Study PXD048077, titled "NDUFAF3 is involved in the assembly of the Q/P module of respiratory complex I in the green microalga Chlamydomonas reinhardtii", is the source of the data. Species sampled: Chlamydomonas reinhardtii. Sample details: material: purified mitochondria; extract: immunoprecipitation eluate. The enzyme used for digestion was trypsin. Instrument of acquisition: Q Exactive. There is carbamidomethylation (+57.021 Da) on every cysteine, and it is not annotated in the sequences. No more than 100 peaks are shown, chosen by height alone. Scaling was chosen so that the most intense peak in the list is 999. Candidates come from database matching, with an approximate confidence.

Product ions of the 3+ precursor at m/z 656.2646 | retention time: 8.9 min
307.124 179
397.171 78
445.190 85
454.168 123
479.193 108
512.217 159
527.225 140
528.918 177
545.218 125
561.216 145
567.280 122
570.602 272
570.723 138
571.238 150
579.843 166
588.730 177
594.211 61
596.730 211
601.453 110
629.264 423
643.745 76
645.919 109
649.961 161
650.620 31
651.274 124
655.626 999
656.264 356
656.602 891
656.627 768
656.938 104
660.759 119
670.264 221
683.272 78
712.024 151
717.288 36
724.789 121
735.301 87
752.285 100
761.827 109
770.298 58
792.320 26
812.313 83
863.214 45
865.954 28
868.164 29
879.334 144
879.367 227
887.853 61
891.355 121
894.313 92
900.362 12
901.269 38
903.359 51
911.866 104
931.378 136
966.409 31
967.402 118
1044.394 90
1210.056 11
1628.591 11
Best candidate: GEQHGSSSGSSSSYGQHGSGS 98%
Modified residues: none
Calculated mass: 1965.7685 Da
Bonds covered: 10 of 20
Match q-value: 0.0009
Protein match: Hornerin (HRNR, Q86YZ3)
Residues: 1910-1930
Observed mass: 1965.772 Da
Peptide ends: one end was not made by the enzyme
Residues the ladder does not order: G1-S7, G15-H17, G18-G20
Peaks accounted for: {"307.124": "y(4)", "527.225": "y(11)^2+", "570.723": "y(12)^2+", "629.264": "y(7)", "656.264": "prec^3+", "660.759": "b(14)-H2O^2+", "683.272": "b(7)", "752.285": "b(8)-H2O", "770.298": "b(8)", "792.320": "y(8)", "879.367": "y(9)", "931.378": "b(20)^2+", "966.409": "y(10)"}